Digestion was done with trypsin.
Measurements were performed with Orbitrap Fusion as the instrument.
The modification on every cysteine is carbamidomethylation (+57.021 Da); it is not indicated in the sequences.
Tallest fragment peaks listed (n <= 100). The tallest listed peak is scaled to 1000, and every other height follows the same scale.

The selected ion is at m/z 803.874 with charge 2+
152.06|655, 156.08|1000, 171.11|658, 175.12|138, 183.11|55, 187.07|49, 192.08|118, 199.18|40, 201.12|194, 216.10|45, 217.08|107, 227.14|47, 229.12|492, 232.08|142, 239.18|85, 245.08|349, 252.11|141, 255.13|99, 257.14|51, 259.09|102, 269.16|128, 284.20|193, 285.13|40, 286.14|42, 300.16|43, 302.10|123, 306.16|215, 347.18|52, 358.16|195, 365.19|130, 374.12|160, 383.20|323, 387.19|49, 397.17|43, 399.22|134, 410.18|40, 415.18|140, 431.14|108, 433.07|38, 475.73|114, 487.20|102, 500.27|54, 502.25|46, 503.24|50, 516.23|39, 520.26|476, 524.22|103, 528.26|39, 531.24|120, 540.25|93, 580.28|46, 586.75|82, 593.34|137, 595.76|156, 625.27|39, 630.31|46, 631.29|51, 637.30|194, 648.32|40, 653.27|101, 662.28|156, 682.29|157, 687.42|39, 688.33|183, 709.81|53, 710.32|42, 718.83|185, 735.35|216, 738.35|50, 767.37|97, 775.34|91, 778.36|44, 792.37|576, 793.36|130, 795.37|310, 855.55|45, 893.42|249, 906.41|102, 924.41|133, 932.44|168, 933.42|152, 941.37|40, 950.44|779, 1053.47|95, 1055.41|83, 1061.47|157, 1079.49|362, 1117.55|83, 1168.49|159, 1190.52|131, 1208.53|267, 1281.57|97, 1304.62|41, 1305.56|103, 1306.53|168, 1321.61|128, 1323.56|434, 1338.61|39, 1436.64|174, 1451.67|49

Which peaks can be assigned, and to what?
156.08 y1; 269.16 y2; 383.20 y3; 520.26 y4; 648.32 y5; 735.35 y6; 792.37 y7; 893.42 y8; 950.44 y9; 475.73 y9(2+); 1079.49 y10; 540.25 y10(2+); 1208.53 y11; 1323.56 y12; 662.28 y12(2+); 1436.64 y13; 718.83 y13(2+); 171.11 b2; 284.20 b3; 399.22 b4; 528.26 b5; 1338.61 b13; 1451.67 b14; 365.19 y3-18; 502.25 y4-18; 503.24 y4-17; 631.29 y5-17; 775.34 y7-17; 932.44 y9-18; 933.42 y9-17; 1061.47 y10-18; 531.24 y10-18(2+); 1190.52 y11-18; 595.76 y11-18(2+); 1305.56 y12-18; 1306.53 y12-17; 653.27 y12-18(2+); 709.81 y13-18(2+); 500.27 a5; 795.37 parent-17(2+); 187.07 int. EG; 201.12 int. LD-28; 216.10 int. SQ; 217.08 int. DE-28; 229.12 int. LD; 245.08 int. DE; 252.11 int. HN; 259.09 int. EE; 358.16 int. LDE; 374.12 int. DEE; 410.18 int. GSQH; 431.14 int. DEEG; 487.20 int. LDEE

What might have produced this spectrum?
GILDEEGTGSQHNLH, firm, 99%